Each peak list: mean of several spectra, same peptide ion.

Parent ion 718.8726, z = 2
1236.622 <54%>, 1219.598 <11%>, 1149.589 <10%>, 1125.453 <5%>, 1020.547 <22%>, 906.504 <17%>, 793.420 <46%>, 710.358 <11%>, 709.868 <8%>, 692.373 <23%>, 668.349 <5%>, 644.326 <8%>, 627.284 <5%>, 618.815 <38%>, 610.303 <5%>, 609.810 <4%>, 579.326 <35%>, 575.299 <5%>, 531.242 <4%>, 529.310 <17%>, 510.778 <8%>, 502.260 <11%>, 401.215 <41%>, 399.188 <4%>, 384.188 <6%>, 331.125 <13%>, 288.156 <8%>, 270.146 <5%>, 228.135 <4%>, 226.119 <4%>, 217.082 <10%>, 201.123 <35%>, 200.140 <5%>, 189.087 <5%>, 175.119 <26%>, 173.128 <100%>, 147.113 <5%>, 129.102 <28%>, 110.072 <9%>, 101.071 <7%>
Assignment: TVSENLTYKPER (0.99)
PTMs: none
Elemental formula: C62H101N17O22
Monoisotopic mass: 1435.7307 Da
Cleavages seen: 10 of 11
From protein: Argininosuccinate synthase (argG, P0A6E4)
Position in protein: 375-386
Ion assignments: 173.128 a2 | 1236.622 y10 | 793.420 y6 | 401.215 y3 | 618.815 y10^2 | 201.123 b2 | 175.119 y1 | 692.373 y5 | 1020.547 y8 | 529.310 y4 | 906.504 y7 | 331.125 internal SEN | 710.358 precursor-17^2 | 1219.598 y10-17 | 502.260 y8-17^2 | 217.082 internal SE | 1149.589 y9 | 510.778 y8^2 | 644.326 b6 | 709.868 precursor-18^2 | 288.156 b3 | 384.188 y3-17 | 575.299 y9^2 | 668.349 y11^2 | 610.303 y10-17^2 | 270.146 b3-18 | 189.087 internal SE-28 | 200.140 internal NL-28 | 531.242 b5 | 228.135 internal NL | 399.188 b4-18 | 609.810 y10-18^2

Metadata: The analysed material came from Escherichia coli. The experiment used HCD for fragmentation.